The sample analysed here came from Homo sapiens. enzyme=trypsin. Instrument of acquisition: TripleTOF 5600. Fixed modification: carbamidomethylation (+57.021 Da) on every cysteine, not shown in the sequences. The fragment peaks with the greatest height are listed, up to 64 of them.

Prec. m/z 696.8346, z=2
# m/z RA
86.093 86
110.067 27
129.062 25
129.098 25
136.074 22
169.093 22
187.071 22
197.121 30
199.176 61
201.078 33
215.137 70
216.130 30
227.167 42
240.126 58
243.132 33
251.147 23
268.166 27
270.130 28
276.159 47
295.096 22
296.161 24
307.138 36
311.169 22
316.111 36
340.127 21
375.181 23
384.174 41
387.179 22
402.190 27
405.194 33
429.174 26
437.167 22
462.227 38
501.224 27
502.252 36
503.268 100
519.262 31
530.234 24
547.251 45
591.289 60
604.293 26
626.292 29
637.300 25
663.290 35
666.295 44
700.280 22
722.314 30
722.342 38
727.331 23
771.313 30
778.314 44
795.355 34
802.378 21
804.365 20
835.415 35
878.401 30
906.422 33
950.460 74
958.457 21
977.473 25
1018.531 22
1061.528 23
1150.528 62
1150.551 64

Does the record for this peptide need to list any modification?
None to report.

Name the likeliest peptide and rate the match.
- ELAEDIMSVEEK (99%)

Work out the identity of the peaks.
a2 at 215.137; b2 at 243.132; y2 at 276.159; b3-H2O at 296.161; int AED at 316.111; y3 at 405.194; y5 at 591.289; y6 at 722.342; b7 at 802.378; y7 at 835.415; y8 at 950.460; y10 at 1150.528